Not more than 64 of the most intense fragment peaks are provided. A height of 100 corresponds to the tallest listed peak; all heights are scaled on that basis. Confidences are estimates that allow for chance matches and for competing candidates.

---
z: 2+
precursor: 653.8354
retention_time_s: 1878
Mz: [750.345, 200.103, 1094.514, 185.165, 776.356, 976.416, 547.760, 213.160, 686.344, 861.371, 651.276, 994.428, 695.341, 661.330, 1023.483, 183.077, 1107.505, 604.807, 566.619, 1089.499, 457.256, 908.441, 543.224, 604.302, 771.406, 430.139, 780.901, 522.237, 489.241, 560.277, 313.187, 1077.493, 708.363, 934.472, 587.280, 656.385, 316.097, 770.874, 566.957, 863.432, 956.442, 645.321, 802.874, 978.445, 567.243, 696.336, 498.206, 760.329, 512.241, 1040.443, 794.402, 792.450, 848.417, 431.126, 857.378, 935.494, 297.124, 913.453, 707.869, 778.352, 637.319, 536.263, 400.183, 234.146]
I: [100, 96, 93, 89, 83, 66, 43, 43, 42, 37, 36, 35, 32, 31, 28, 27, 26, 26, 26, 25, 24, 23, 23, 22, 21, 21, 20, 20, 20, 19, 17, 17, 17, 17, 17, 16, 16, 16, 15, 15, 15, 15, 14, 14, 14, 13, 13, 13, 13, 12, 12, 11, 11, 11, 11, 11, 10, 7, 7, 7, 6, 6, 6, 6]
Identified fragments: 185.165 (a2); 213.160 (b2); 234.146 (y2); 400.183 (internal ADNV); 512.241 (y8(2+)); 547.760 (y9(2+)); 567.243 (y4); 604.302 (y10(2+)); 604.807 (y10(2+) 13C); 645.321 (precursor-NH3(2+)); 695.341 (y5); 794.402 (y6); 908.441 (y7); 1023.483 (y8); 1077.493 (y9-NH3); 1094.514 (y9)
Call: VIADNVKDW(diox)SK 0.85
Mods: dioxidation on W9
Calculated monoisotopic mass: 1305.6565 Da
Precursor mass error: -0.2 ppm
Backbone bonds with an ion: 8 of 10
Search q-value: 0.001
From protein: Triosephosphate isomerase (TPI1, P60174)
Protein positions: 150-160
Species: Homo sapiens
Neutral mass: 1305.656 Da

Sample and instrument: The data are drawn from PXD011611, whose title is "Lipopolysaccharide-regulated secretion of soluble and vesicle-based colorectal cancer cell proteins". The sample was prepared from Homo sapiens. Conditions of this sample: health: colorectal cancer. Proteins were proteolysed with trypsin. Instrument = Q Exactive; fragmentation = HCD.